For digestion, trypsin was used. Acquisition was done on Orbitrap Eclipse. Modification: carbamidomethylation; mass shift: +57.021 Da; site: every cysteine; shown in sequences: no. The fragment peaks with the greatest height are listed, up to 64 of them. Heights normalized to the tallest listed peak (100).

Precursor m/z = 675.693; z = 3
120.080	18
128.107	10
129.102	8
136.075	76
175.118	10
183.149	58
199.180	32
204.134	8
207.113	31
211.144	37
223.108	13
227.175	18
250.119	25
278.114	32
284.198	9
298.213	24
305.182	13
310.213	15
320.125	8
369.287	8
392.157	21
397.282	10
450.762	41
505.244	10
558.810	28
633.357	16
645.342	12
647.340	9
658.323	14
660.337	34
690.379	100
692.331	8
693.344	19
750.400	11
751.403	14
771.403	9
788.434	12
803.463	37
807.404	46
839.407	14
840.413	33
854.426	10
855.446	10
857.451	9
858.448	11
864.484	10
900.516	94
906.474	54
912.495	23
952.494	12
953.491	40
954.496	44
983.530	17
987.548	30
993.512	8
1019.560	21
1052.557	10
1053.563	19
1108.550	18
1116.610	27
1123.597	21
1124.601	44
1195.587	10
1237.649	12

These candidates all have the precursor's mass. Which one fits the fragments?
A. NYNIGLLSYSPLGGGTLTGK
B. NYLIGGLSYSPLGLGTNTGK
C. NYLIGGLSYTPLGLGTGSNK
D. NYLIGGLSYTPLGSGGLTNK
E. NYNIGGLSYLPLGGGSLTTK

Best fit: A
Matches (b and y ions) = 13 for A, 4 for B, 1 for C, 1 for D and 3 for E.

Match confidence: 99%
Fragment assignments:
129.102 → y(1)-H2O
136.075 → immonium Y
204.134 → y(2)
250.119 → a(2)
278.114 → b(2)
284.198 → int. IGL
305.182 → y(3)
392.157 → b(3)
450.762 → y(10)++
505.244 → b(4)
633.357 → y(7)
658.323 → b(6)-NH3
690.379 → y(8)
771.403 → b(7)-NH3
788.434 → b(7)
803.463 → y(9)
857.451 → b(8)-H2O
900.516 → y(10)
987.548 → y(11)
1237.649 → y(13)
Likely also present: LIAVIFPSFGER [z=2] - y(1) 175.118, b(2) 227.175, b(3) 298.213, b(4) 397.282, y(7) 839.407, y(8) 952.494